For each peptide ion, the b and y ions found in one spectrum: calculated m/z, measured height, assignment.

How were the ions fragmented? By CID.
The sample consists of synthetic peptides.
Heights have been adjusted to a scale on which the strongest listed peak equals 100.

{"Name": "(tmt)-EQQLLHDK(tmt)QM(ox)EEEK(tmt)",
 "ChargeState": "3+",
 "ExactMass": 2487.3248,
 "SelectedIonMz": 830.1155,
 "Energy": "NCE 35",
 "masses": [634.36, 698.38, 725.92, 728.41, 789.95, 841.50, 992.51, 1093.58],
 "heights": [17, 67, 17, 33, 50, 33, 17, 100],
 "annotation": ["y(3)", "y(7)^2", "b(8)^2", "b(4)", "b(9)^2", "b(5)", "b(12)^2", "b(7)"]}

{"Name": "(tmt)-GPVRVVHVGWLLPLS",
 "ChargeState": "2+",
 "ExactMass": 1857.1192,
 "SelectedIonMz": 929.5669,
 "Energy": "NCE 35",
 "masses": [316.19, 429.27, 487.81, 537.34, 565.85, 658.89, 715.44, 738.48, 771.98, 820.50, 837.55, 877.05, 884.52, 974.61, 1021.58, 1073.68, 1130.70, 1316.78, 1429.86, 1542.95],
 "heights": [2, 1, 2, 3, 6, 33, 78, 3, 100, 7, 4, 30, 1, 5, 2, 7, 2, 2, 4, 10],
 "annotation": ["y(3)", "y(4)", "b(7)^2", "b(8)^2", "b(9)^2", "b(10)^2", "b(11)^2", "b(5)", "b(12)^2", "b(13)^2", "b(6)", "b(14)^2", "y(8)", "b(7)", "y(9)", "b(8)", "b(9)", "b(10)", "b(11)", "b(12)"]}

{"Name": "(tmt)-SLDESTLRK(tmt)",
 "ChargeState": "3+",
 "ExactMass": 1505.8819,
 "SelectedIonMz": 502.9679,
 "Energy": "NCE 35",
 "masses": [317.20, 323.23, 373.76, 376.28, 417.27, 430.29, 481.80, 532.38, 539.31, 545.31, 566.31, 595.85, 645.46, 674.36, 761.39, 862.44],
 "heights": [1, 2, 1, 10, 27, 2, 100, 2, 3, 31, 5, 3, 1, 16, 2, 2],
 "annotation": ["b(1)", "y(3)^2", "y(4)^2", "y(1)", "y(5)^2", "b(2)", "y(6)^2", "y(2)", "y(7)^2", "b(3)", "b(8)^2", "y(8)^2", "y(3)", "b(4)", "b(5)", "b(6)"]}

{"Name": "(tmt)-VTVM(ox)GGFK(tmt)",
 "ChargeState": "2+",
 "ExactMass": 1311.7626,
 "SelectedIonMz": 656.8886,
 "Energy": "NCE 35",
 "masses": [329.24, 430.29, 529.35, 637.39, 784.42, 984.54],
 "heights": [100, 50, 100, 100, 50, 100],
 "annotation": ["b(1)", "b(2)", "b(3)", "y(4)", "y(5)", "y(7)"]}

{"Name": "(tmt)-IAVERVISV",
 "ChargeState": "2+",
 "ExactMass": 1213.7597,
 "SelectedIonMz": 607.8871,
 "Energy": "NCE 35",
 "masses": [205.12, 318.20, 343.25, 399.76, 414.29, 417.27, 449.29, 505.83, 513.36, 549.35, 573.37, 642.40, 702.41, 798.50, 801.48, 872.52, 897.57, 1010.66, 1097.69],
 "heights": [8, 3, 41, 67, 28, 3, 38, 80, 42, 56, 37, 40, 15, 10, 24, 100, 4, 7, 1],
 "annotation": ["y(2)", "y(3)", "b(1)", "b(5)^2", "b(2)", "y(4)", "b(6)^2", "b(7)^2", "b(3)", "b(8)^2", "y(5)", "b(4)", "y(6)", "b(5)", "y(7)", "y(8)", "b(6)", "b(7)", "b(8)"]}

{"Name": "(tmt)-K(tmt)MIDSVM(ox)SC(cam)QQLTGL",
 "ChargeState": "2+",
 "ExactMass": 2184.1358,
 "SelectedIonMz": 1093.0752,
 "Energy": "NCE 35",
 "masses": [587.43, 640.36, 659.37, 683.88, 718.47, 763.89, 819.40, 827.92, 831.55, 891.95, 906.43, 946.58, 948.49, 999.02, 1027.53, 1033.61, 1053.47, 1132.68, 1239.57, 1279.72, 1366.75, 1526.78, 1654.84],
 "heights": [10, 2, 2, 2, 8, 6, 4, 12, 10, 100, 2, 69, 83, 60, 27, 8, 8, 19, 6, 12, 4, 4, 6],
 "annotation": ["b(1)", "b(7)^2", "y(6)", "b(8)^2", "b(2)", "b(9)^2", "y(7)", "b(10)^2", "b(3)", "b(11)^2", "y(8)", "b(4)", "b(12)^2", "b(13)^2", "b(14)^2", "b(5)", "y(9)", "b(6)", "y(11)", "b(7)", "b(8)", "b(9)", "b(10)"]}

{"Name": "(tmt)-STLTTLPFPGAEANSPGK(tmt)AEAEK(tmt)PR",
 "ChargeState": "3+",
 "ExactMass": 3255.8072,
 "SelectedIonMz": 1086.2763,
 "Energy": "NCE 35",
 "masses": [418.25, 515.30, 531.33, 629.43, 632.38, 693.93, 722.44, 733.43, 758.47, 770.96, 814.48, 829.51, 846.51, 871.50, 907.02, 943.57, 958.55, 971.54, 1007.06, 1029.59, 1035.57, 1090.63, 1114.62, 1150.14, 1157.63, 1206.16, 1214.66, 1250.18, 1262.70, 1313.22, 1314.70, 1315.75, 1363.75, 1386.85, 1420.29, 1443.87, 1444.79, 1470.81, 1493.33, 1515.83, 1540.92, 1541.85, 1627.95, 1629.87, 1716.90, 1742.00, 1813.03, 1813.95],
 "heights": [4, 2, 8, 11, 9, 2, 1, 18, 2, 10, 8, 16, 29, 6, 19, 2, 3, 3, 2, 4, 4, 3, 2, 2, 4, 100, 7, 1, 14, 15, 10, 3, 21, 1, 6, 2, 4, 5, 6, 2, 12, 13, 3, 4, 2, 2, 1, 1],
 "annotation": ["b(2)", "y(7)^2", "b(3)", "y(3)", "b(4)", "y(8)^2", "y(9)^2", "b(5)", "y(4)", "y(10)^2", "y(11)^2", "y(5)", "b(6)", "y(12)^2", "y(13)^2", "b(7)", "y(6)", "y(14)^2", "y(15)^2", "y(7)", "y(16)^2", "b(8)", "b(18)^2", "b(19)^2", "y(18)^2", "y(19)^2", "b(20)^2", "b(21)^2", "y(20)^2", "y(21)^2", "b(22)^2", "b(11)", "y(22)^2", "y(8)", "y(23)^2", "y(9)", "b(12)", "y(24)^2", "b(23)^2", "b(13)", "y(10)", "b(24)^2", "y(11)", "b(14)", "b(15)", "y(12)", "y(13)", "b(16)"]}

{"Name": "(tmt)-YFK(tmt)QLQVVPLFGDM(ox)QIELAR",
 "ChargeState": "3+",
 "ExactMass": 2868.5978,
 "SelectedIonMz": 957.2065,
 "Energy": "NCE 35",
 "masses": [488.28, 513.31, 569.85, 598.29, 633.88, 683.42, 703.36, 732.95, 752.90, 781.48, 838.02, 876.46, 897.56, 911.56, 991.49, 997.58, 1048.51, 1135.13, 1138.70, 1191.67, 1195.58, 1256.19, 1266.76, 1308.66, 1365.83, 1405.71, 1464.90, 1504.78, 1603.85],
 "heights": [1, 4, 6, 2, 27, 43, 8, 100, 1, 1, 8, 5, 2, 6, 1, 5, 6, 1, 1, 2, 5, 2, 1, 2, 3, 31, 8, 3, 1],
 "annotation": ["y(4)", "b(4)^2", "b(5)^2", "y(10)^2", "b(6)^2", "b(7)^2", "y(12)^2", "b(8)^2", "y(13)^2", "b(9)^2", "b(10)^2", "y(7)", "b(3)", "b(11)^2", "y(8)", "b(13)^2", "y(9)", "b(15)^2", "b(5)", "b(16)^2", "y(10)", "b(17)^2", "b(6)", "y(11)", "b(7)", "y(12)", "b(8)", "y(13)", "y(14)"]}

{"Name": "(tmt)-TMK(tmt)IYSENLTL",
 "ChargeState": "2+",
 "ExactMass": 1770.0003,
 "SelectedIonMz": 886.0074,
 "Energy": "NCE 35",
 "masses": [331.22, 462.26, 548.34, 591.85, 655.38, 656.37, 713.39, 769.94, 819.52, 820.46, 839.41, 932.60, 1095.66, 1182.70, 1309.76, 1311.74, 1425.78, 1440.80, 1538.87],
 "heights": [2, 1, 9, 6, 8, 25, 99, 71, 26, 100, 3, 5, 6, 2, 2, 3, 2, 1, 1],
 "annotation": ["b(1)", "b(2)", "b(5)^2", "b(6)^2", "y(9)^2", "b(7)^2", "b(8)^2", "b(9)^2", "b(3)", "b(10)^2", "y(7)", "b(4)", "b(5)", "b(6)", "y(9)", "b(7)", "b(8)", "y(10)", "b(9)"]}

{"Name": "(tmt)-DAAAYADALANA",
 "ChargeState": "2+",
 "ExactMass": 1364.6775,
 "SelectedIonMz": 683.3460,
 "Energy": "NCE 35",
 "masses": [204.10, 275.14, 388.22, 487.27, 558.31, 574.28, 645.32, 721.37, 792.41, 808.38, 907.44, 978.47, 1091.56, 1162.59],
 "heights": [6, 12, 6, 12, 44, 19, 25, 44, 38, 12, 31, 100, 62, 62],
 "annotation": ["y(2)", "y(3)", "y(4)", "b(3)", "b(4)", "y(6)", "y(7)", "b(5)", "b(6)", "y(8)", "b(7)", "b(8)", "b(9)", "b(10)"]}